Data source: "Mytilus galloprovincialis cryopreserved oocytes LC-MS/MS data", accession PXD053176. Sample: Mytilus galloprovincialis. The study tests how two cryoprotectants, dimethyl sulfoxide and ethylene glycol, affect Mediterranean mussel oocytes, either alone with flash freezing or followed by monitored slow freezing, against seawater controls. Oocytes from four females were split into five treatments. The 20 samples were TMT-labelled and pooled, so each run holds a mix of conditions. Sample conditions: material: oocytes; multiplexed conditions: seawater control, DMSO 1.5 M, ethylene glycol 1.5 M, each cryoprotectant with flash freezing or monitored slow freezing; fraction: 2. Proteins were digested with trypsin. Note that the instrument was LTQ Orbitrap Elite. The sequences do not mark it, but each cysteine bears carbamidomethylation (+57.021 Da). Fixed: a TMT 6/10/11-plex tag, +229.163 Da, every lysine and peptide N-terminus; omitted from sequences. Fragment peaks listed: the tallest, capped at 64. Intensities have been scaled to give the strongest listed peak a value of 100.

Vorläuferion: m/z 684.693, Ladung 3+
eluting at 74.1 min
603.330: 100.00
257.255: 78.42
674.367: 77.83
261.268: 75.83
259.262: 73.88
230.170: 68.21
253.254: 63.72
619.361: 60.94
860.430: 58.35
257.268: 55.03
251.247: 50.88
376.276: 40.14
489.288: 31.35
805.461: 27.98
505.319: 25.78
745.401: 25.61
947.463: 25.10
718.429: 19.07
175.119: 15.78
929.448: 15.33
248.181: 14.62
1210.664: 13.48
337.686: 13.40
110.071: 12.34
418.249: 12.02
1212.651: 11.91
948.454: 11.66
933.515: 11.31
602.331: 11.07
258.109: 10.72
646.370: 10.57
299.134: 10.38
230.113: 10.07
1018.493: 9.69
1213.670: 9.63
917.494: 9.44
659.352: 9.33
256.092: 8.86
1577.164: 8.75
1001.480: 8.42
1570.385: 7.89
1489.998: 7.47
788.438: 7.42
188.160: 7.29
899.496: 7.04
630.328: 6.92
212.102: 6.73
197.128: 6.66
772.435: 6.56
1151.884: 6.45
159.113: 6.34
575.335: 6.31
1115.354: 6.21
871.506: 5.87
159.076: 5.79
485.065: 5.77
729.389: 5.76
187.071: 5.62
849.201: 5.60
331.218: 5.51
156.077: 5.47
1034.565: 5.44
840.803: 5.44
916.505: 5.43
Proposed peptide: TSANAADSATQSVNEK
Conf.: 0.99
Lower-ranked matches: n/a
Mods: only the fixed ones; Chemical formula: C78[13C]8H144N22[15N]2O33; Matched intensity: 52%; Source protein: Uncharacterized protein (MGAL_10B082197, A0A8B6H5M0); Organism: Mytilus galloprovincialis; Observed mass: 2051.057 Da; Order not fixed by the main ion series: none
Identified fragments: 603.330 = b4, 674.367 = b5, 230.170 = whole tag, 619.361 = y3, 860.430 = b7, 376.276 = y1, 489.288 = b3, 805.461 = y5, 505.319 = y2, 745.401 = b6, 947.463 = b8, 718.429 = y4, 929.448 = b8-18, 418.249 = b2, 933.515 = y6, 602.331 = y3-17, 258.109 = AAD internal, 646.370 = a5, 230.113 = TQ internal, 1018.493 = b9, 1001.480 = b9-17, 788.438 = y5-17, 212.102 = TQ-18 internal, 575.335 = a4, 159.076 = SA internal, 187.071 = AD internal, 331.218 = b1, 1034.565 = y7